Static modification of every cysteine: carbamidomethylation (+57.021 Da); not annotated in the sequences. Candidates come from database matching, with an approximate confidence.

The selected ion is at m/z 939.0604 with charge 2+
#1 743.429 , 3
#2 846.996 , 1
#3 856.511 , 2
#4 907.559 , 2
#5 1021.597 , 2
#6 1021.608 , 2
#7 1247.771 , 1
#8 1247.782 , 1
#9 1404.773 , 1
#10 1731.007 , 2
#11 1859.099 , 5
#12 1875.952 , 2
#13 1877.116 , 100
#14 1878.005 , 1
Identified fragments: 907.559: y8+; 1021.608: y9+; 1247.771: y11+; 846.996: y15++; 743.429: b7+; 856.511: b8+; 1404.773: b13+; 1731.007: b16+; 1877.116: p+
Rank 1: AISTEKLINGTYIVKVK
Probability: 0.90
Elemental formula: C86H149N21O25
Mass error: +1.5 ppm
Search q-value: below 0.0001
Protein match: T9SS C-terminal target domain-containing protein (D1632_13320, A0A3M7L755)
Residues whose order the peaks leave open: A1-I2, S3-K6, G10-I13, V14-V16

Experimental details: The sample originates from Chryseobacterium nematophagum. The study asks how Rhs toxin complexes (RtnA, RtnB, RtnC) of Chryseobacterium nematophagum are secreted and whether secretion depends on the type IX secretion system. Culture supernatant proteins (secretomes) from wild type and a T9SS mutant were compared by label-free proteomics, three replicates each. Sample details: material: culture supernatant (secreted proteins); genotype: wild type; time: overnight culture; extract: TCA precipitation. The protein sample was treated with trypsin for digestion. Acquisition instrument: timsTOF HT.